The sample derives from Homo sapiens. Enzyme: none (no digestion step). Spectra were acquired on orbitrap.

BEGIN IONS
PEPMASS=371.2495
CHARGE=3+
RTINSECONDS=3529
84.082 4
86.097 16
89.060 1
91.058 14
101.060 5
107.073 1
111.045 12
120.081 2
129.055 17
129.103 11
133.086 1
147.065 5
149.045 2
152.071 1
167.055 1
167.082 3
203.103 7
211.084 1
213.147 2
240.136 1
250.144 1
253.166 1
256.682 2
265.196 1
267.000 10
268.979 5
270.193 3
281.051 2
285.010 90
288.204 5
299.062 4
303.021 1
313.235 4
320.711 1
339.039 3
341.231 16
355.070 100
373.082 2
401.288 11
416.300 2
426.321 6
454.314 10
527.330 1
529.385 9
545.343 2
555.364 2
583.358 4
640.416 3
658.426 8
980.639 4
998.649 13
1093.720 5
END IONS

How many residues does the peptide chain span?
The peptide is 9 residues long.

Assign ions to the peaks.
- imm(K-NH3), 84.082
- imm(L/I), 86.097
- b2-NH3, 253.166
- y4-NH3^2, 256.682
- y4^2, 265.196
- b2, 270.193
- y2, 288.204
- a3, 313.235
- y5-H2O^2, 320.711
- b3, 341.231
- y3, 401.288
- a4, 426.321
- b4, 454.314
- EKIR internal, 527.330
- y4, 529.385
- a5, 555.364
- b5, 583.358
- y5-H2O, 640.416
- y5, 658.426
- b8, 980.639

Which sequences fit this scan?
  RIAIEKIRL - secure, 99%